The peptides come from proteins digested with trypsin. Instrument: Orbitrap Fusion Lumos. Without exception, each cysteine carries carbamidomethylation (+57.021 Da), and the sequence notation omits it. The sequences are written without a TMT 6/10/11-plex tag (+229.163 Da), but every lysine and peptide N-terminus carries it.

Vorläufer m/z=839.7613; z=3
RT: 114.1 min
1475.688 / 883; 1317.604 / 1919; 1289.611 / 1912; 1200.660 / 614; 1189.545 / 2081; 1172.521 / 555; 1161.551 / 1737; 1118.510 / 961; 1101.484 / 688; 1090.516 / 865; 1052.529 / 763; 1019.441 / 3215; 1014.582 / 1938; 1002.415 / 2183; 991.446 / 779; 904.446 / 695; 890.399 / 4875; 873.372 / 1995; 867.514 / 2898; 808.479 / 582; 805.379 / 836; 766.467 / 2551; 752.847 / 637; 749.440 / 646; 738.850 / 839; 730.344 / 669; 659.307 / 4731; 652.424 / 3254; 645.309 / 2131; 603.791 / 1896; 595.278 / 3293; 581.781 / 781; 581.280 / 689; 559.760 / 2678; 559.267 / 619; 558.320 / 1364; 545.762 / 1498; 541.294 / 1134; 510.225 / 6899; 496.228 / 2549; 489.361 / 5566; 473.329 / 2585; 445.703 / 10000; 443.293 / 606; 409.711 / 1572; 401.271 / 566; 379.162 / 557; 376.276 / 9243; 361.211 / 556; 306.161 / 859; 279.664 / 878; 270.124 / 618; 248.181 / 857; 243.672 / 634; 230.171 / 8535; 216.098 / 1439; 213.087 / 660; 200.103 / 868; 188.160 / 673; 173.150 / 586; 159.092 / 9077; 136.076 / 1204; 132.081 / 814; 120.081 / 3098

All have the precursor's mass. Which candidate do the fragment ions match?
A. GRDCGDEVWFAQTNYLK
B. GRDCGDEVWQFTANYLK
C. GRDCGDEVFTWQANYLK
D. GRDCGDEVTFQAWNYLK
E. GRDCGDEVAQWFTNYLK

Answer: E, GRDCGDEVAQWFTNYLK. Matched b and y ions: 14 for A, 13 for B, 13 for C, 13 for D and 20 for E.

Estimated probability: 99%
Fragment ions:
ion	m/z
b6++	445.703
y1	376.276
immonium W	159.092
whole tag	230.171
b7++	510.225
y2	489.361
b6	890.399
b10++	659.307
b9++	595.278
y3	652.424
b7	1019.441
immonium F	120.081
y5	867.514
b8++	559.760
y4	766.467
b7-NH3	1002.415
b9	1189.545
b6-NH3	873.372
y6	1014.582
b10	1317.604
a10	1289.611
a9	1161.551
internal TN	216.098
b3	558.320
immonium Y	136.076
b3-NH3	541.294
b8	1118.510
b3++	279.664
internal AQ	200.103
a8	1090.516
a7	991.446
b8-NH3	1101.484
y4-NH3	749.440
y7	1200.660
b2	443.293
internal TNY	379.162
b9-NH3	1172.521